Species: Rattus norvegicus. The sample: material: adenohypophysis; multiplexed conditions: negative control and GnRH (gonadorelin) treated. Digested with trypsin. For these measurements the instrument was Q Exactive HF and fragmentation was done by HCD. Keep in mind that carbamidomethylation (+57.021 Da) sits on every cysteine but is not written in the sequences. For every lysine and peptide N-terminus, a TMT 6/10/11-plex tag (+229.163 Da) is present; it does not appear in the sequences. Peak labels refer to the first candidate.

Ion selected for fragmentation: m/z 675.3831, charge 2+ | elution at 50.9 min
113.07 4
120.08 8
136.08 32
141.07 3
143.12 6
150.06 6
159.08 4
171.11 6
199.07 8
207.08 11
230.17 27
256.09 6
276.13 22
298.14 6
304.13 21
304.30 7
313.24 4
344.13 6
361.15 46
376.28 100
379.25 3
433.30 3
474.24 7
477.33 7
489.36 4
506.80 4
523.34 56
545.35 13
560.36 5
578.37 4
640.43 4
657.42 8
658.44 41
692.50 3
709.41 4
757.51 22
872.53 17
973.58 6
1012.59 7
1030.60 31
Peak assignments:
| m/z | ion |
|---|---|
| 150.06 | y1+ |
| 207.08 | y2+ |
| 230.17 | tag ion |
| 545.35 | b3+ |
| 640.43 | b4-H2O+ |
| 658.44 | b4+ |
| 757.51 | b5+ |
| 872.53 | b6+ |
| 973.58 | b7+ |
| 1012.59 | b8-H2O+ |
| 1030.60 | b8+ |
Putative peptide: TLTIVDTGIGM
ID confidence: 0.50
Also possible: TLTLVDTGIGM (confidence 0.50)
These differ only by I and L, which have the same mass.
Precursor neutral mass: 1348.752 Da